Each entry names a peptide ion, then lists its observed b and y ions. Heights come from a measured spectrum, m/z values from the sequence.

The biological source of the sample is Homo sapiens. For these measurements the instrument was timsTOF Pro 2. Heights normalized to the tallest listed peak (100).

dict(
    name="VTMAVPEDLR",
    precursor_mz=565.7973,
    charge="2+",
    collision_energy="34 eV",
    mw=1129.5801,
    Mz=np.array([288.20, 332.16, 403.20, 403.23, 502.27, 629.33, 728.39, 799.43, 930.47, 1031.52]),
    height=np.array([71, 83, 23, 100, 35, 78, 23, 64, 42, 40]),
    annotation=["y2", "b3", "b4", "y3", "b5", "y5", "y6", "y7", "y8", "y9"]
)

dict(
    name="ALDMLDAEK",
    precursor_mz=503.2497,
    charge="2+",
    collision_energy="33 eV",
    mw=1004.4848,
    Mz=np.array([276.16, 300.16, 347.19, 462.22, 544.28, 575.30, 706.34, 821.37, 934.46]),
    height=np.array([89, 22, 54, 51, 28, 36, 51, 100, 22]),
    annotation=["y2", "b3", "y3", "y4", "b5", "y5", "y6", "y7", "y8"]
)

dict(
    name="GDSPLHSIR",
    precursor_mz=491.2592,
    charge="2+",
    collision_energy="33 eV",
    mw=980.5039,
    Mz=np.array([288.20, 357.14, 375.24, 512.29, 625.38, 722.43, 809.46]),
    height=np.array([57, 57, 100, 64, 83, 37, 63]),
    annotation=["y2", "b4", "y3", "y4", "y5", "y6", "y7"]
)